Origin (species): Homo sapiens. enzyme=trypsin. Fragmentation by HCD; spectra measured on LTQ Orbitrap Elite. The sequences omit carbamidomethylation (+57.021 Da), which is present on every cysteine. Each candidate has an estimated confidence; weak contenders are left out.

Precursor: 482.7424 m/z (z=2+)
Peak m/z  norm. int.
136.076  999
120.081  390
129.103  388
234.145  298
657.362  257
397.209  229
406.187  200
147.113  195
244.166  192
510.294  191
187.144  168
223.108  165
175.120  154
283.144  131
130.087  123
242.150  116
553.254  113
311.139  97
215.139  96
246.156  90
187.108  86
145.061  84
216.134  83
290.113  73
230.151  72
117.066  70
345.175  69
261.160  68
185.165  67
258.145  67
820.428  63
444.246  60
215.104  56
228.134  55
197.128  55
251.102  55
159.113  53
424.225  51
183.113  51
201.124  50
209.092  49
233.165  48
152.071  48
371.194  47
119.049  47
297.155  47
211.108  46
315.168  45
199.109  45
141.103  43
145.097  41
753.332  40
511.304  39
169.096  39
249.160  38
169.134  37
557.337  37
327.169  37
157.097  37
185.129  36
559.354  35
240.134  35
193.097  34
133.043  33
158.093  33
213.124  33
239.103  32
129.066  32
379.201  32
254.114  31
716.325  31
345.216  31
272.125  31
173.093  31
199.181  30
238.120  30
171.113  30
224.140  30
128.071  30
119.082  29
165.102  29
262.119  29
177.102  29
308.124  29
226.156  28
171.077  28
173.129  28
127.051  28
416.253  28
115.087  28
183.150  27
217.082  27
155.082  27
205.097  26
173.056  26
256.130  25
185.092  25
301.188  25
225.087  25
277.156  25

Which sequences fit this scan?
GSYFLYSK
P(correct): 95%

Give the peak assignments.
{"147.113": "y1", "234.145": "y2", "397.209": "y3", "510.294": "y4", "657.362": "y5", "820.428": "y6", "145.061": "b2", "308.124": "b3", "129.103": "y1-H2O", "130.087": "y1-NH3", "216.134": "y2-H2O", "379.201": "y3-H2O", "127.051": "b2-H2O", "290.113": "b3-H2O", "117.066": "a2", "424.225": "int(YFL)", "120.081": "immonium F", "136.076": "immonium Y"}

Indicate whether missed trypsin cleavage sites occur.
No site was missed.

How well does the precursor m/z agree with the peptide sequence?
Compared with the calculated m/z (482.7424), the error amounts to +0.1 ppm.